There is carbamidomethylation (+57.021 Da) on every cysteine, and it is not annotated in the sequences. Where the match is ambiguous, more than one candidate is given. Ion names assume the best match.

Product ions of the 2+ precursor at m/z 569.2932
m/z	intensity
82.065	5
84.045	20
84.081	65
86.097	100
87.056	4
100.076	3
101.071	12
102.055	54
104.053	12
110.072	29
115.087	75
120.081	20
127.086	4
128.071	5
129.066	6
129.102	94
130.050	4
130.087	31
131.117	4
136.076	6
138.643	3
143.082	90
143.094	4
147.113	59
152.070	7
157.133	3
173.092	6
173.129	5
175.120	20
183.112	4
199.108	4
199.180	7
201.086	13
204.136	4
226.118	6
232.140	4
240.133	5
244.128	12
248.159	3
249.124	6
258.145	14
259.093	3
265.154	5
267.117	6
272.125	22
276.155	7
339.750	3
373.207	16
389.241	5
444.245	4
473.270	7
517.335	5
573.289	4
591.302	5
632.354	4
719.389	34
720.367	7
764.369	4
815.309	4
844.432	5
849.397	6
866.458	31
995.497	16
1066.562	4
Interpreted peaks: {"84.05": "imm. E-H2O", "84.08": "imm. K-NH3", "86.10": "imm. L/I", "102.06": "imm. E", "115.09": "a2", "120.08": "imm. F", "129.10": "y1-H2O", "130.09": "y1-NH3", "143.08": "b2", "147.11": "y1", "173.09": "int(AE-CO)", "201.09": "int(AE)", "244.13": "a3", "258.15": "y2-H2O", "272.13": "b3", "276.16": "y2", "389.24": "y3", "444.25": "int(SDKL)", "517.34": "y4", "632.35": "y5", "719.39": "y6", "844.43": "b8-H2O", "866.46": "y7", "995.50": "y8", "1066.56": "y9"}
Potential peptides:
1. AAEFSDKLEK (99%)
Calculated mass: 1136.5714 Da | Intensity explained: 76% | Backbone bonds with an ion: 9 of 9 | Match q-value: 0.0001 | Protein: Complement C3 (C3, A0A674GPZ0) | Position in protein: 684-693 | Species: Taeniopygia guttata

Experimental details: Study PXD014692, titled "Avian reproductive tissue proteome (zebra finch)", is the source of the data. Species: Taeniopygia guttata. Recorded for this sample: run type: fraction series; extract: RIPA buffer protein extract, SDS-PAGE in-gel tryptic digest. Proteins were digested with trypsin. Acquisition details: instrument Q Exactive, fragmentation HCD.